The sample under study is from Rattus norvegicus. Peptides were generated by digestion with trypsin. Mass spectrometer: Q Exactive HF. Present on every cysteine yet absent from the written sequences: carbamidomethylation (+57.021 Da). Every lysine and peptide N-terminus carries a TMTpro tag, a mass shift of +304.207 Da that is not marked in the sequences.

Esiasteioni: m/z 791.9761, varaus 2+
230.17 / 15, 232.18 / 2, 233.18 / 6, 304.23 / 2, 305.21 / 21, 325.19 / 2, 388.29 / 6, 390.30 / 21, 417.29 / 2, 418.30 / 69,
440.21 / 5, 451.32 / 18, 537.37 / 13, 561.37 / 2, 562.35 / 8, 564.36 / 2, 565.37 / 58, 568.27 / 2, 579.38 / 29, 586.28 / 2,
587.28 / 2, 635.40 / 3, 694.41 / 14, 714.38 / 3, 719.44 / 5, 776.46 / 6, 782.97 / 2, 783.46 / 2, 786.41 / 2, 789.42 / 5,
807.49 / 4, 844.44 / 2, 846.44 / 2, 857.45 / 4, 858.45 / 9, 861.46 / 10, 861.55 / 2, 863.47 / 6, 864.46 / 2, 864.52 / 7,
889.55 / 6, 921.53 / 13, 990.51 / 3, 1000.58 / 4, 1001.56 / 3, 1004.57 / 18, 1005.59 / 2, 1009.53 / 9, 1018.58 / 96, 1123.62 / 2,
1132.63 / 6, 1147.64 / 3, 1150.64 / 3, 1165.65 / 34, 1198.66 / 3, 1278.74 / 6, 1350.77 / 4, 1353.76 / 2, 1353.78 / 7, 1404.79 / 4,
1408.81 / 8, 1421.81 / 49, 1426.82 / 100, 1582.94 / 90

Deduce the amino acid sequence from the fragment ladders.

The precursor m/z of 791.9761 at charge 2+ translates to a neutral mass of 1581.938 Da.

y series | from C-terminus | start H2O + H+ (19.018):
y1 451.32: +432.30 = K(+304.21)
y2 579.38: +128.06 = Q
y3 694.41: +115.03 = D
y4 807.49: +113.08 = L/I
y(n) 921.53: +114.04 = a gap consistent with N, or G + G
y(n) 1018.58: +97.05 = P
y(n) 1165.65: +147.07 = F
Delta (MH+ - last y): 417.29 = L/I with the terminal +304.21

b series, N-terminal residue first, counted from a proton (1.007):
b1 418.30: +417.29 = L/I with the terminal +304.21
b2 565.37: +147.07 = F
b4 719.44: +154.07 = a mass that would fit G + P
b5 776.46: +57.02 = G
b6 889.55: +113.09 = L/I
b7 1004.57: +115.02 = D
b8 1132.63: +128.06 = Q
Last b ion to whole peptide (MH+, less water): 432.30 = K(+304.21)

Between the cleavages of b 719.44 and y 921.53, by the precursor mass: 57.02 = G

Assigned peptide LFPGGLDQK, theoretical mass 1581.938 Da. Caveat: nothing in these steps tells L from I.

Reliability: 0.99
Ions assigned: 305.21 = tag ion, 325.19 = int. PGGL, 390.30 = a1, 418.30 = b1, 440.21 = int. PGGLD, 451.32 = y1, 537.37 = a2, 561.37 = y2-H2O, 562.35 = y2-NH3, 565.37 = b2, 568.27 = int. PGGLDQ, 579.38 = y2, 694.41 = y3, 719.44 = b4, 776.46 = b5, 782.97 = precursor-H2O^2+, 783.46 = precursor-NH3^2+, 807.49 = y4, 861.55 = a6, 889.55 = b6, 921.53 = y6, 1000.58 = y7-H2O, 1001.56 = y7-NH3, 1004.57 = b7, 1018.58 = y7, 1132.63 = b8, 1147.64 = y8-H2O, 1165.65 = y8, 1582.94 = precursor